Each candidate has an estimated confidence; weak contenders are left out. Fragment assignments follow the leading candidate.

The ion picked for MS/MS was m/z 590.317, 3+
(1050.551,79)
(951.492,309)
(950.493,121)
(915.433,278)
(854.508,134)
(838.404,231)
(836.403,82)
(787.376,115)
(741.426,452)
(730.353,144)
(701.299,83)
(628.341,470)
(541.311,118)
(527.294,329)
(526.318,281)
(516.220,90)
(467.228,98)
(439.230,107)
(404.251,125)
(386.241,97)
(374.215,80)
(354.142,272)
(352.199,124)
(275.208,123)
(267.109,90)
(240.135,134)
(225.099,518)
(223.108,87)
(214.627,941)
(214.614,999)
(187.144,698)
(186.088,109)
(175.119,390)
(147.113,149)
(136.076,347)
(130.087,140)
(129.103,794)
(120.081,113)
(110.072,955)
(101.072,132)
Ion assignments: y1 at 147.113, y2 at 275.208, y3 at 404.251, y4 at 541.311, y5 at 628.341, y6 at 741.426, y7 at 854.508, b3 at 352.199, b4 at 439.230, b6 at 730.353, b7 at 787.376, b8 at 915.433, y1-H2O at 129.103, y1-NH3 at 130.087, y3-H2O at 386.241, a2 at 187.144, int. QG at 186.088, int. HS at 225.099, int. HE at 267.109, int. SHE at 354.142, int. ISHE at 467.228, int. HSYQ at 516.220, Imm-Q at 101.072, Imm-H at 110.072, Imm-Y at 136.076
Rank 1: TIHSYQGQIISHEKK (prob. 99%)
Modifications: none
Calculated monoisotopic mass: 1767.9268 Da
Explained intensity: 61%
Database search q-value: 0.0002
Taxon: Homo sapiens

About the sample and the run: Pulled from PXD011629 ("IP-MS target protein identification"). Sample details: material: SDS-PAGE gel band of immunoprecipitate; treatment: immunoprecipitation with monoclonal antibody; extract: antibody pull-down, in-gel digest. The proteins had been digested by trypsin. The peptide ions were fragmented by HCD.